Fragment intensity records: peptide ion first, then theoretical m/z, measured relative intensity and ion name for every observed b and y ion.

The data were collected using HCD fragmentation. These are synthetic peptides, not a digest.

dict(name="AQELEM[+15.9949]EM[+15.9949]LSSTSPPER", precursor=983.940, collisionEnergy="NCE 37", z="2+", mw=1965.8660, MZ=[175.119, 200.103, 304.162, 329.146, 401.214, 442.230, 498.267, 571.272, 585.299, 686.347, 718.308, 773.379, 847.350, 860.411, 973.495, 1120.530, 1249.573], rel=[22, 56, 1, 43, 15, 5, 100, 3, 27, 15, 1, 34, 3, 58, 35, 6, 7], annotation=["y1", "b2", "y2", "b3", "y3", "b4", "y4", "b5", "y5", "y6", "b6", "y7", "b7", "y8", "y9", "y10", "y11"])

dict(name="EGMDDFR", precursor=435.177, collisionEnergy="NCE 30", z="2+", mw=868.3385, MZ=[175.119, 187.071, 322.187, 342.145, 437.214, 552.241, 683.282, 740.303], rel=[13, 4, 100, 3, 30, 65, 14, 11], annotation=["y1", "b2", "y2", "y5²⁺", "y3", "y4", "y5", "y6"])

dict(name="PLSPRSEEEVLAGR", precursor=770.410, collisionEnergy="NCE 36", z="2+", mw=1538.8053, MZ=[175.119, 211.144, 232.140, 298.176, 303.178, 416.262, 513.249, 515.330, 551.330, 562.783, 621.826, 644.373, 665.341, 721.884, 773.415, 896.447, 902.458, 989.490, 1025.490, 1124.558, 1237.642, 1308.679, 1365.701], rel=[87, 62, 15, 50, 34, 12, 40, 49, 8, 18, 62, 41, 20, 10, 36, 27, 23, 78, 100, 56, 22, 10, 27], annotation=["y1", "b2", "y2", "b3", "y3", "y4", "b9²⁺", "y5", "b5", "b10²⁺", "y11²⁺", "y6", "y12²⁺", "y13²⁺", "y7", "b8", "y8", "y9", "b9", "b10", "b11", "b12", "b13"])

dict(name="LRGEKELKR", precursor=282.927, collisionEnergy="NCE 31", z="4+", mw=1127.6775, MZ=[135.600, 152.111, 175.119, 208.653, 270.192, 303.214, 327.214, 337.221, 339.205, 357.201, 416.298, 430.253, 456.257, 545.341, 584.352, 673.436, 713.394], rel=[3, 3, 100, 32, 11, 88, 6, 9, 35, 14, 69, 6, 17, 49, 11, 6, 3], annotation=["b2²⁺", "y2²⁺", "y1", "y3²⁺", "b2", "y2", "b3", "y5²⁺", "y8³⁺", "b6²⁺", "y3", "y7²⁺", "b4", "y4", "b5", "y5", "b6"])

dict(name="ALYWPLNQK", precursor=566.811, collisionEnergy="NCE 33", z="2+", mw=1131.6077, MZ=[147.113, 185.128, 275.171, 300.179, 348.192, 389.214, 393.219, 502.298, 534.271, 599.351, 785.430, 948.494], rel=[2, 16, 3, 3, 10, 15, 2, 5, 3, 100, 29, 12], annotation=["y1", "b2", "y2", "y5²⁺", "b3", "y3", "y6²⁺", "y4", "b4", "y5", "y6", "y7"])

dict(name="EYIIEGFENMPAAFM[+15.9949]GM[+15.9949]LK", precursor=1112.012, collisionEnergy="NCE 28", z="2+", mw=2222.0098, MZ=[147.113, 260.197, 293.113, 406.197, 464.254, 519.281, 611.289, 648.324, 705.345, 758.358, 788.354, 829.395, 852.414, 852.875, 900.432, 909.417, 965.959, 981.456, 997.485, 1047.491, 1095.499, 1128.525, 1226.540, 1242.568, 1371.611, 1518.679, 1575.700, 1704.743], rel=[3, 3, 32, 41, 10, 11, 12, 9, 5, 17, 2, 13, 6, 2, 5, 8, 2, 6, 100, 2, 8, 18, 17, 20, 16, 6, 14, 5], annotation=["y1", "y2", "b2", "b3", "y4", "b4", "y5", "b5", "b6", "y6", "y14²⁺", "y7", "b7", "y15²⁺", "y8", "y16²⁺", "y17²⁺", "b8", "y9", "y18²⁺", "b9", "y10", "b10", "y11", "y12", "y13", "y14", "y15"])

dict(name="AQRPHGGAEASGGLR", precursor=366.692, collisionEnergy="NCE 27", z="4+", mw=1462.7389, MZ=[144.605, 173.116, 175.119, 200.103, 201.627, 245.143, 288.203, 295.662, 324.172, 345.224, 352.683, 356.204, 388.202, 402.246, 452.723, 488.241, 489.278, 560.315, 590.316, 647.337, 704.359, 775.396, 904.438], rel=[1, 5, 23, 4, 4, 7, 16, 6, 7, 38, 46, 12, 79, 91, 100, 32, 31, 2, 13, 3, 4, 6, 3], annotation=["y2²⁺", "y3²⁺", "y1", "b2", "y4²⁺", "y5²⁺", "y2", "b5²⁺", "b6²⁺", "y3", "b7²⁺", "b3", "b8²⁺", "y4", "b9²⁺", "b10²⁺", "y5", "y6", "b5", "b6", "b7", "b8", "b9"])

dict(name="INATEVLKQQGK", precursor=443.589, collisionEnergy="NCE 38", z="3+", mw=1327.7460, MZ=[147.113, 204.134, 228.134, 294.677, 299.171, 332.193, 351.219, 400.753, 460.251, 465.274, 515.798, 551.317, 588.346, 701.430, 800.499, 929.541, 1030.589], rel=[22, 37, 24, 3, 2, 36, 10, 14, 55, 14, 15, 8, 91, 100, 59, 35, 20], annotation=["y1", "y2", "b2", "y5²⁺", "b3", "y3", "y6²⁺", "y7²⁺", "y4", "y8²⁺", "y9²⁺", "y10²⁺", "y5", "y6", "y7", "y8", "y9"])

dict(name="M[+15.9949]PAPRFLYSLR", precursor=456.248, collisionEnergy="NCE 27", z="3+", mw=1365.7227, MZ=[175.119, 245.095, 269.653, 288.203, 316.133, 375.235, 415.223, 477.780, 526.306, 538.298, 561.825, 610.351, 651.382, 798.451], rel=[6, 6, 1, 1, 3, 7, 1, 1, 59, 10, 44, 100, 1, 2], annotation=["y1", "b2", "y4²⁺", "y2", "b3", "y3", "b7²⁺", "y7²⁺", "y8²⁺", "y4", "y9²⁺", "y10²⁺", "y5", "y6"])

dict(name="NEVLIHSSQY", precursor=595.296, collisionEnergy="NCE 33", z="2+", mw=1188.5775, MZ=[182.081, 244.093, 310.140, 343.161, 353.698, 397.214, 456.245, 484.204, 569.329, 621.263, 706.388, 734.347, 793.420, 847.431, 880.452, 946.499, 1008.511], rel=[56, 100, 5, 52, 3, 3, 14, 3, 2, 46, 29, 24, 6, 40, 6, 41, 7], annotation=["y1", "b2", "y2", "b3", "b6²⁺", "b7²⁺", "b4", "y4", "b5", "y5", "b6", "y6", "b7", "y7", "b8", "y8", "b9"])